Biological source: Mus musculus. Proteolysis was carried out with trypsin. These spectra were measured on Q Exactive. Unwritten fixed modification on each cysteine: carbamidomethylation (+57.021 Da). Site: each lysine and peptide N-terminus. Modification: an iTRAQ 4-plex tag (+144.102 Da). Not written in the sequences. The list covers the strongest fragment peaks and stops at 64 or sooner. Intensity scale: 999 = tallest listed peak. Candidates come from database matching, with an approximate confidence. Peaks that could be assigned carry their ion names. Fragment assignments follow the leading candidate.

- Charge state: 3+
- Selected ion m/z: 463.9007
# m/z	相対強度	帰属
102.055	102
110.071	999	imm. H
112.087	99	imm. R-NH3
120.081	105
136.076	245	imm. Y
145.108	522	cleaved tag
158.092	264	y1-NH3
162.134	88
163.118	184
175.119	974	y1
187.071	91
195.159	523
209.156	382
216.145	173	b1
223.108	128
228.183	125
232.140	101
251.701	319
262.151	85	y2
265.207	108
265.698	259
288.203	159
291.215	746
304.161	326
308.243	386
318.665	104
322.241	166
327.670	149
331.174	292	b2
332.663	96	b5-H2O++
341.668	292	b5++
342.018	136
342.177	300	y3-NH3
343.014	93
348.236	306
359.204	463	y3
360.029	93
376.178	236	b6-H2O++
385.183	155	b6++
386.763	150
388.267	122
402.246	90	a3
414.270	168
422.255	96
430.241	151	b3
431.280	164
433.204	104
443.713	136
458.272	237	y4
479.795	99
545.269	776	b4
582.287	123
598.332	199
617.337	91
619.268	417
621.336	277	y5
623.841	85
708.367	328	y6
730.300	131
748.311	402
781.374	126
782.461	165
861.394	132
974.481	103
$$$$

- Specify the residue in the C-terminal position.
  Arginine (R)

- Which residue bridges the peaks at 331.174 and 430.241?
  The gap comes to 99.067. The residue that fits is valine (V), residue mass 99.068.

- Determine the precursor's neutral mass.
  With 1.00728 as the proton mass, (m/z − 1.00728) × 3 = 1388.680 Da.

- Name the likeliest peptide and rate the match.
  {"ADVDHSYVPSR": 0.99}

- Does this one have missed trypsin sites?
  None.

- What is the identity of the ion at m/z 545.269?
  The annotation at m/z 545.269 is b4, which stands for the first 4 residues (ADVD), charge 1+.

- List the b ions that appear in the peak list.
  b1, b2, b3, b4, b5 and b6.